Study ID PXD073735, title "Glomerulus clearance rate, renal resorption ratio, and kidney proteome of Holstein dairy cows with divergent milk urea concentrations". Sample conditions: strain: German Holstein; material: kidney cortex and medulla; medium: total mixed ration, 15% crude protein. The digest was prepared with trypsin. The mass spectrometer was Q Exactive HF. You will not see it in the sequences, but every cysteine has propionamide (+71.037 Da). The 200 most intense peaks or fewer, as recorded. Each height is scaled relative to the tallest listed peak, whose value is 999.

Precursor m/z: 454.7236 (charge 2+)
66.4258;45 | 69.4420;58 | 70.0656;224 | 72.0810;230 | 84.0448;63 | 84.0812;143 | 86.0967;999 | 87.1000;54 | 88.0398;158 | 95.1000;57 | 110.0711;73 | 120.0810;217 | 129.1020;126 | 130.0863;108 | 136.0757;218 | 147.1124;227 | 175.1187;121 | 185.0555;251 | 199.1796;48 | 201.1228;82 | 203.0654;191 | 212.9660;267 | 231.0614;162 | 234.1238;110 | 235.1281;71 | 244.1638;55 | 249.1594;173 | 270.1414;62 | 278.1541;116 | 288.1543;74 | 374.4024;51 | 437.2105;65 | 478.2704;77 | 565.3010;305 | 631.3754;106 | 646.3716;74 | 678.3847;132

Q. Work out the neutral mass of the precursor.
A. 907.433 Da, where the mass equals 2 times (m/z − 1.00728).

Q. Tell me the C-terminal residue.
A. Lysine, symbol K.

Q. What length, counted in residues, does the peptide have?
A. Residue count: 8.

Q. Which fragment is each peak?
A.
immonium K-NH3	84.08
immonium L/I	86.10
immonium L/I 13C	87.10
a1	88.04
y1-H2O	129.10
y1-NH3	130.09
y1	147.11
int. LS	201.12
a2	203.07
b2	231.06
y2	278.15
int. LSS	288.15
y4	478.27
y5	565.30
y6	678.38

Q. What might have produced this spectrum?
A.
1) DDLSSIMK (0.99)

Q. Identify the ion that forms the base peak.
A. That's immonium L/I at m/z 86.0967, in other words the immonium ion of leucine or isoleucine.